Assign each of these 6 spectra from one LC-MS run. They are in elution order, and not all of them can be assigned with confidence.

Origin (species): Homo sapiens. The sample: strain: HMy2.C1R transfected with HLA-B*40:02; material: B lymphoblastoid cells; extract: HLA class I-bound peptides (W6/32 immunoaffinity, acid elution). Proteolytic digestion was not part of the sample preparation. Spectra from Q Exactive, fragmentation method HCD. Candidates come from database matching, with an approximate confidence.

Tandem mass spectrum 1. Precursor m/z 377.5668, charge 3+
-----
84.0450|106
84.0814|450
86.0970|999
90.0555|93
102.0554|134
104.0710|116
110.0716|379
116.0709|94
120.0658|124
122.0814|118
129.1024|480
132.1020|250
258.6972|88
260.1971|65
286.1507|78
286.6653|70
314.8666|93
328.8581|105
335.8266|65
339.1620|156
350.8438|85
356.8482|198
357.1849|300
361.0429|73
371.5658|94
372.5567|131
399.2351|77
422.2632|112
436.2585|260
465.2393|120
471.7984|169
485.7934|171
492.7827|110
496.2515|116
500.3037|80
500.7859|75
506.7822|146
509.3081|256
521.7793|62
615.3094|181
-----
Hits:
- REITDKKKI: 85%
Peak labels: 84.0450 = imm E-18, 84.0814 = imm K-17, 86.0970 = imm L/I, 102.0554 = imm E, 132.1020 = y1, 258.6972 = y4^2, 260.1971 = y2, 286.1507 = b2, 371.5658 = precursor-18^3, 399.2351 = b3, 436.2585 = b7^2, 500.3037 = b8^2, 615.3094 = b5

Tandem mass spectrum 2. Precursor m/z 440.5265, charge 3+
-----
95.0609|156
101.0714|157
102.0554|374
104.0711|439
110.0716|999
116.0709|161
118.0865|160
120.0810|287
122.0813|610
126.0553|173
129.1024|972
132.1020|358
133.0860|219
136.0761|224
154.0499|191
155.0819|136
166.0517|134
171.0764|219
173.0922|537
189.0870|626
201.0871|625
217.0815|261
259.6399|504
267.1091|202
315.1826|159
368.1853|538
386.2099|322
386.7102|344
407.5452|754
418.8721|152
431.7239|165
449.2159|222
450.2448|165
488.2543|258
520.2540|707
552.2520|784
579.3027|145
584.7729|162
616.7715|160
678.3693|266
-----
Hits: unidentified

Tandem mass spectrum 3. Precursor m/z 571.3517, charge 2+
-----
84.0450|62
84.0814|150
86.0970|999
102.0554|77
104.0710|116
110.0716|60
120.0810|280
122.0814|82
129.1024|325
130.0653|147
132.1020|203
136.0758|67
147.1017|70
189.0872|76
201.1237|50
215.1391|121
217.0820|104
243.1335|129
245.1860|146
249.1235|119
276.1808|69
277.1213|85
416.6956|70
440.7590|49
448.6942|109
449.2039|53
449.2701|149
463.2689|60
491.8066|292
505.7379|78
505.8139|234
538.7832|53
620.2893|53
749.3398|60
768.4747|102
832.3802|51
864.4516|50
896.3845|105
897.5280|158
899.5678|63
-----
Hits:
- IEKRIQEII: 85%
Peak labels: 84.0450 = imm E-18, 84.0814 = imm K-17, 86.0970 = imm L/I, 102.0554 = imm E, 132.1020 = y1, 215.1391 = a2, 243.1335 = b2, 245.1860 = y2, 768.4747 = b6, 899.5678 = y7

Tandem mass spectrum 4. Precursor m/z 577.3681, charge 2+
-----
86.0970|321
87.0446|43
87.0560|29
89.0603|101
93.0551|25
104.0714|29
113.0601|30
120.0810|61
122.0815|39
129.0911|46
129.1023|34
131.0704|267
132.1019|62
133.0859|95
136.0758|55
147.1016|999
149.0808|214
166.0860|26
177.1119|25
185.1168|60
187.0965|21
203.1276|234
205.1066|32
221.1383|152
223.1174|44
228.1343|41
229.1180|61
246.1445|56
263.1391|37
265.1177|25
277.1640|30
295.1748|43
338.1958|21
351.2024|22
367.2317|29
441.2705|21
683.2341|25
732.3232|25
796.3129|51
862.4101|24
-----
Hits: no peptide assigned

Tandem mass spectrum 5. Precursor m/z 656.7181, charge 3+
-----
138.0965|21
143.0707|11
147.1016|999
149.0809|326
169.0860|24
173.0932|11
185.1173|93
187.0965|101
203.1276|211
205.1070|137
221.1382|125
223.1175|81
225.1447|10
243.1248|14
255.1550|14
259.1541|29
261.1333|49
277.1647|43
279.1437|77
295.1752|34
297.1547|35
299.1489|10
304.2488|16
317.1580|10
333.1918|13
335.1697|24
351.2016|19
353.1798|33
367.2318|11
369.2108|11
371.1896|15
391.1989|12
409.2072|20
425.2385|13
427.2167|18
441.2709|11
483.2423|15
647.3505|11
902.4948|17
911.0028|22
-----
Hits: unidentified

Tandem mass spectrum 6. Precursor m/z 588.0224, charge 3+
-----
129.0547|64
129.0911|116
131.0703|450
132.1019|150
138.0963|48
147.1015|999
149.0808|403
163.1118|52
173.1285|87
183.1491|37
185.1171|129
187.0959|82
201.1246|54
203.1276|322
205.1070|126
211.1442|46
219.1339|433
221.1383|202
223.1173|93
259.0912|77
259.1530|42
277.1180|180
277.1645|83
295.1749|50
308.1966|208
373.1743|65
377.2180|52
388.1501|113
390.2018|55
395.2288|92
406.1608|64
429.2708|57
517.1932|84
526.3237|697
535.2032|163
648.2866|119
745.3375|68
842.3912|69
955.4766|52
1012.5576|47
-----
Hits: unknown